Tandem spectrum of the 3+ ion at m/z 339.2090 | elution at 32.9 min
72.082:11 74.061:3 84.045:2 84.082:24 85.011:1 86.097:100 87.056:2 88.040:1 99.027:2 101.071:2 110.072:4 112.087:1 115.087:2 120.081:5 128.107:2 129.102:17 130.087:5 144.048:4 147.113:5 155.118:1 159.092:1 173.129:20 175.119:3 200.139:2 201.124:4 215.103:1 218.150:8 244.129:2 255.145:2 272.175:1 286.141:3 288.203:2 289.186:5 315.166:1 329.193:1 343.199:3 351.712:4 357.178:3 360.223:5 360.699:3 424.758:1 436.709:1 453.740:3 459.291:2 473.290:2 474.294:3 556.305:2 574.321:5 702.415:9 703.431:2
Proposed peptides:
- LSIKDVAAAK (99%)
PTMs: none
Chemical formula: C45H82N12O14
Monoisotopic mass: 1014.6073 Da
Explained intensity: 81%
Precursor neutral mass: 1014.605 Da
Residues the ladder does not order: L1-S2
Ion assignments:
| m/z | ion |
|---|---|
| 72.082 | imm. V |
| 74.061 | y1(2+) |
| 84.082 | imm. K-17 |
| 86.097 | imm. L/I |
| 88.040 | imm. D |
| 129.102 | y1-18 |
| 130.087 | y1-17 |
| 147.113 | y1 |
| 173.129 | a2 |
| 200.139 | y2-18 |
| 201.124 | b2 |
| 215.103 | internal DV |
| 218.150 | y2 |
| 244.129 | internal KD |
| 286.141 | internal DVA |
| 289.186 | y3 |
| 343.199 | y4-17 |
| 351.712 | y7(2+) |
| 357.178 | internal DVAA |
| 360.223 | y4 |
| 459.291 | y5 |
| 556.305 | y6-18 |
| 574.321 | y6 |
| 702.415 | y7 |

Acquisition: The proteins underwent trypsin digestion. Run on Q Exactive HF, fragmented with HCD.